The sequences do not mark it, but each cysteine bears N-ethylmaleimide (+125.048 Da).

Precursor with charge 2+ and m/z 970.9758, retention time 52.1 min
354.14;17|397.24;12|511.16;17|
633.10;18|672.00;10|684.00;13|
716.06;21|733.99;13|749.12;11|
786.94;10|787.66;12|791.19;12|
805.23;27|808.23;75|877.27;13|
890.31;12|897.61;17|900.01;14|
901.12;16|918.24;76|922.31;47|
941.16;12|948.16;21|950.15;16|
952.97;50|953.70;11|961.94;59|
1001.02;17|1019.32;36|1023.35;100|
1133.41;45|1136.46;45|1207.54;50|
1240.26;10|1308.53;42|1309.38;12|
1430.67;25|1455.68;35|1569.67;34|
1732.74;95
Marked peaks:
m/z 397.24: y(3)
m/z 511.16: y(4)
m/z 808.23: y(7)
m/z 922.31: y(8)
m/z 1023.35: y(9)
m/z 1136.46: y(10)
m/z 1207.54: y(11)
m/z 1308.53: y(12)
m/z 1455.68: y(13)
m/z 1569.67: y(14)
m/z 1732.74: y(15)
m/z 633.10: b(5)
m/z 805.23: b(7)
m/z 918.24: b(8)
m/z 1019.32: b(9)
m/z 1133.41: b(10)
m/z 1430.67: b(13)
m/z 791.19: y(7)-NH3
m/z 354.14: b(3)-H2O
m/z 890.31: a(8)
m/z 716.06: b(6)-H2O or b(13)++
m/z 961.94: p-H2O++
m/z 1309.38: y(12) M+1
Call: HAYNFTAITNPTVNSYK (confidence 99%)
Modifications: none
Molecular formula: C88H129N23O27
Theoretical neutral mass: 1939.9428 Da
Observed mass: 1939.937 Da
Order not fixed by the main ion series: H1-A2, P11-V13, S15-K17

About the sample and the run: Digestion protease: trypsin. Data were collected with CID fragmentation on Orbitrap Fusion Lumos. Fragment masses are of low resolution, good to about 0.5 m/z.